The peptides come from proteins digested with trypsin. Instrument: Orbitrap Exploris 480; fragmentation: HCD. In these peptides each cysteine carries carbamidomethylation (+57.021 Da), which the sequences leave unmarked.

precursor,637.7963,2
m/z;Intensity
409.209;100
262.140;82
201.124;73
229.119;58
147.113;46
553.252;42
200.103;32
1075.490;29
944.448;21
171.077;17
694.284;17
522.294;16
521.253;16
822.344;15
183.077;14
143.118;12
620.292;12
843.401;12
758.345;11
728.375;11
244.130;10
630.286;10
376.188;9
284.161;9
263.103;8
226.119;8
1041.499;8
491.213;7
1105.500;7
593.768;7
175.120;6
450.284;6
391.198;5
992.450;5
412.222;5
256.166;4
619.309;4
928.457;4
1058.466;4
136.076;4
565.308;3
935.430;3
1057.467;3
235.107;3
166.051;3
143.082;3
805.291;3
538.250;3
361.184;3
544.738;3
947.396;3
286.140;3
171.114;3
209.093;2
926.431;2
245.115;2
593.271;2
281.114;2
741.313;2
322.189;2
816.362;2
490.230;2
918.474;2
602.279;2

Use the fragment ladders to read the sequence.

The precursor is at m/z 637.7963, its charge is 2+, and its neutral mass is 1273.578 Da.

y ions: C-terminus first, starting mass water plus a proton (19.018):
y1 147.113: +128.095 = K
y3 450.284: +303.171 = a gap, perhaps F + R
y4 565.308: +115.024 = D
y5 728.375: +163.067 = Y
y6 843.401: +115.026 = D
y7 944.448: +101.047 = T
y8 1075.490: +131.042 = M
From the last y ion to the whole peptide (MH+): 199.10 = a gap, perhaps A + Q

So far the sequence reads [199.10]MTDYD[303.171]K, with masses in place of the unread parts.

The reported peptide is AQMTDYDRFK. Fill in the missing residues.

The gap of 199.10 is AQ, calculated 199.096.
The gap of 303.171 is RF, calculated 303.170.
Total: 1273.576 Da calculated, 1273.578 Da from the precursor.

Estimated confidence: almost certain, 99%
Fragment ions: y1+ 147.113; b2+ 200.103; y8+ 1075.490; y7+ 944.448; b2-NH3+ 183.077; y6+ 843.401; y5+ 728.375; b8++ 491.213; y9-NH3++ 593.768; y3+ 450.284; y8-NH3+ 1058.466; immonium Y 136.076; y4+ 565.308; y8++ 538.250; y7-H2O+ 926.431; y9-H2O++ 593.271; y9++ 602.279